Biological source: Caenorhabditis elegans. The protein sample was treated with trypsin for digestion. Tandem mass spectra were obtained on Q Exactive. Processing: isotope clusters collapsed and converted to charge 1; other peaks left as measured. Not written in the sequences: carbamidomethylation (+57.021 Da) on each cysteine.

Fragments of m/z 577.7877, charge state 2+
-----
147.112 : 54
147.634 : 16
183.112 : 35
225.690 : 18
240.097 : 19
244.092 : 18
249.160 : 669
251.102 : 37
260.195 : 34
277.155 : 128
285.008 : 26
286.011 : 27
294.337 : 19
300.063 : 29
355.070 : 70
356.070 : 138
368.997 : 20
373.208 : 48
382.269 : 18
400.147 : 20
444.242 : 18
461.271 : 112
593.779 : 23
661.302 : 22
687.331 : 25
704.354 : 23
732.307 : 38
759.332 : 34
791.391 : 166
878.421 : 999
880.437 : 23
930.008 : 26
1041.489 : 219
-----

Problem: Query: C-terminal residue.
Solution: Lysine (K).

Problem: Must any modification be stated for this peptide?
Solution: No modification to report.

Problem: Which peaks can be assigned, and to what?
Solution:
  147.112 y1
  260.195 y2
  461.271 y4
  704.354 y6
  791.391 y7
  878.421 y8
  1041.489 y9
  277.155 b2
  444.242 y4-NH3
  687.331 y6-NH3
  249.160 a2
  244.092 internal QD
  251.102 internal YS

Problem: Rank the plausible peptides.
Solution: IYSSQDSNLK, secure, 99%